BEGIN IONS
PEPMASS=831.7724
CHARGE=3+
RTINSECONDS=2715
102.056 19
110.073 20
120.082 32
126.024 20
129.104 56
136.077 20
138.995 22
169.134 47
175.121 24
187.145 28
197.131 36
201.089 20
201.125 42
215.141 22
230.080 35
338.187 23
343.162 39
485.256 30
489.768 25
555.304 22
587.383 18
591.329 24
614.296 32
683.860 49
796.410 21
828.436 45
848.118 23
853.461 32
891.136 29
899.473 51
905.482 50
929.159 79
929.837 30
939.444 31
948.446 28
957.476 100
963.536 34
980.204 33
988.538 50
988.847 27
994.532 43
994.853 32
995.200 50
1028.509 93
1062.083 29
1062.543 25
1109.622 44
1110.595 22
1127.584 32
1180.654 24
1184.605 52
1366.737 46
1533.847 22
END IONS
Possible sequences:
1. VTGWRPTTPLAEGVAETLEFYR (99%)
Chemical formula: C114H173N29O34; Calculated monoisotopic mass: 2492.2700 Da; Bonds covered: 13 of 21; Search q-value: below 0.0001; Source protein: NAD-dependent dehydratase (C3Y92_20260, A0A4P6HVQ3); Precursor neutral mass: 2492.295 Da; Order not shown by the fragments: V1-T2, G3-T8, P9-L10, T17-L18
Fragment ions: imm(E) at 102.056, imm(F) at 120.082, imm(Y) at 136.077, y(1) at 175.121, internal-TL-28 at 187.145, internal-TL-18 at 197.131, internal-AE at 201.089, b(2) at 201.125, internal-TL at 215.141, y(2) at 338.187, y(3) at 485.256, b(9)-18^2 at 489.768, b(10)^2 at 555.304, y(4) at 614.296, b(13)^2 at 683.860, y(6) at 828.436, b(8) at 899.473, y(7)-18 at 939.444, y(7) at 957.476, y(8) at 1028.509, b(10) at 1109.622, y(9) at 1127.584, b(11) at 1180.654, y(10) at 1184.605, b(13) at 1366.737

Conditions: Sample conditions: material: cells; genotype: wild type; treatment: electron donor: methanol; dose: 20 mM; medium: sulfate basal medium with cobalt and vitamin B12; time: mid-exponential phase. The digestion used trypsin. Which instrument and fragmentation? Orbitrap Exploris 480 and HCD.